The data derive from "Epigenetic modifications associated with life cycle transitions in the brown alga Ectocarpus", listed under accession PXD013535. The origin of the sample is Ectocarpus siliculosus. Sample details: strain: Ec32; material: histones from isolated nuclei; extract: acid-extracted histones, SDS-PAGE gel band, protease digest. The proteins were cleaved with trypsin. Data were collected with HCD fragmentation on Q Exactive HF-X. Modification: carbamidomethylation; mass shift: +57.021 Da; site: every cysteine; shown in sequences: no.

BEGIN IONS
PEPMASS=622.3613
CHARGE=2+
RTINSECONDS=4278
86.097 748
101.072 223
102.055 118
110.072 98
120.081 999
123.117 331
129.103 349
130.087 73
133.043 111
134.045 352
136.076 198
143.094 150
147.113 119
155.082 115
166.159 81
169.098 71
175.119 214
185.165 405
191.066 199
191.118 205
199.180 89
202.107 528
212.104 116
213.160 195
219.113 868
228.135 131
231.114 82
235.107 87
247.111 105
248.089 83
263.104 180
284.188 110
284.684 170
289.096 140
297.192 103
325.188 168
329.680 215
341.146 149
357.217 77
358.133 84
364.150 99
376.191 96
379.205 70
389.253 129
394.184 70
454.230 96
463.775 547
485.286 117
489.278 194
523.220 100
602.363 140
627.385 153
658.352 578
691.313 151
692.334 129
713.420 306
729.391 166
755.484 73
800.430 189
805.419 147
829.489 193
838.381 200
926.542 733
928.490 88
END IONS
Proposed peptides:
1) FAVPGGLIGVGTR: confident, 99%
Modified residues: none; Formula: C57H94N16O15; Calculated mass: 1242.7085 Da; Precursor mass error: -0.3 ppm; Bonds covered: 6 of 12; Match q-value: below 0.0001; Precursor neutral mass: 1242.708 Da; Residues whose order the peaks leave open: F1-A2, G5-L7, G9-T12
Fragment matches:
* 120.08 = immonium F
* 219.11 = b2
* 86.10 = immonium L/I
* 926.54 = y10
* 463.78 = y10^2
* 175.12 = y1
* 191.12 = a2
* 489.28 = y5
* 829.49 = y9
* 325.19 = int. AVPG
* 602.36 = y6
* 228.14 = int. GGL
* 212.10 = int. PGG